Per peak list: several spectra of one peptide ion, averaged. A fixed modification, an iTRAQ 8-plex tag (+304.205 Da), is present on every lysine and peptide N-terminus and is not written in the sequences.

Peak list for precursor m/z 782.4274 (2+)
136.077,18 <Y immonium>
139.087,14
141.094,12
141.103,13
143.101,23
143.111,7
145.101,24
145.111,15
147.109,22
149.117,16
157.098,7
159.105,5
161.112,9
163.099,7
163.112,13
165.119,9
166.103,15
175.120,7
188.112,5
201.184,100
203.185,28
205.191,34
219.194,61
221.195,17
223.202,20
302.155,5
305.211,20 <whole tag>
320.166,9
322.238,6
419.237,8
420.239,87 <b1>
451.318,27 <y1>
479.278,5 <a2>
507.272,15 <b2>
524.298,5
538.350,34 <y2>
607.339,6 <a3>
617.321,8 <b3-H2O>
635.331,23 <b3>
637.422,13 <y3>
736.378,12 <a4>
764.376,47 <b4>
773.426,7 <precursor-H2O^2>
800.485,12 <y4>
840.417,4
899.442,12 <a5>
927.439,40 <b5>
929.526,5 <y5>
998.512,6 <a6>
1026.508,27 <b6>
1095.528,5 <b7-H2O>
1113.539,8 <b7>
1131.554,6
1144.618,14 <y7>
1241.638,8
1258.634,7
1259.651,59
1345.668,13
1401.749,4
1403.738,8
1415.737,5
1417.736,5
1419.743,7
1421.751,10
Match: DSQEYVSK (secure, 99%)
PTMs: only the fixed ones
Chemical formula: C54[13C]14H110N16[15N]2O23
Monoisotopic mass: 1562.8402 Da
Intensity explained: 41%
Bond coverage: 7 of 7
Protein: Fructose-bisphosphate aldolase class 2 (fbaA, P0AB71)
Residues the ladder does not order: none

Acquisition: Organism: Escherichia coli. The spectra were recorded with HCD fragmentation.